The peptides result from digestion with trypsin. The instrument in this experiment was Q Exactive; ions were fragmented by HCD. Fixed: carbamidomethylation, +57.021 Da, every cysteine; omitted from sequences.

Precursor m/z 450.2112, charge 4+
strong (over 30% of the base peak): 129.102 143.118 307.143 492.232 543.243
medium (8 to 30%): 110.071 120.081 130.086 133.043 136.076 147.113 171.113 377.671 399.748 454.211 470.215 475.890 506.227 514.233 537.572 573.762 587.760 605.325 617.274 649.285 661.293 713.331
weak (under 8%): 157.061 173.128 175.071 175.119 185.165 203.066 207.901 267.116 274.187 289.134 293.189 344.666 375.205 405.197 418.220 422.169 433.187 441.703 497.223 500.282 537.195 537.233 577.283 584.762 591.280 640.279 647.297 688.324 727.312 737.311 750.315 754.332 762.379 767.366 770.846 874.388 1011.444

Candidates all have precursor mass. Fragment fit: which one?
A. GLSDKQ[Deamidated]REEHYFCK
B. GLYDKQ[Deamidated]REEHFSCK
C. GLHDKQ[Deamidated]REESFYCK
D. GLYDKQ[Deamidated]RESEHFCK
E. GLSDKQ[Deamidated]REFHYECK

A = GLSDKQ[Deamidated]REEHYFCK. The b and y ions that match come to 15 for A, 4 for B, 8 for C, 6 for D and 11 for E.

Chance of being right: 98%
Ions assigned: 147.113 is y1, 307.143 is y2, 454.211 is y3, 617.274 is y4, 754.332 is y5, 377.671 is y5^2+, 584.762 is y8^2+, 649.285 is y9^2+, 713.331 is y10^2+, 475.890 is y10^3+, 770.846 is y11^2+, 514.233 is y11^3+, 543.243 is y12^3+, 171.113 is b2, 591.280 is b10^2+, 129.102 is y1-18, 130.086 is y1-17, 289.134 is y2-18, 737.311 is y5-17, 640.279 is y9-18^2+, 143.118 is a2, 175.071 is internal SD-28, 203.066 is internal SD, 110.071 is immonium H, 120.081 is immonium F, 133.043 is immonium C(cam), 136.076 is immonium Y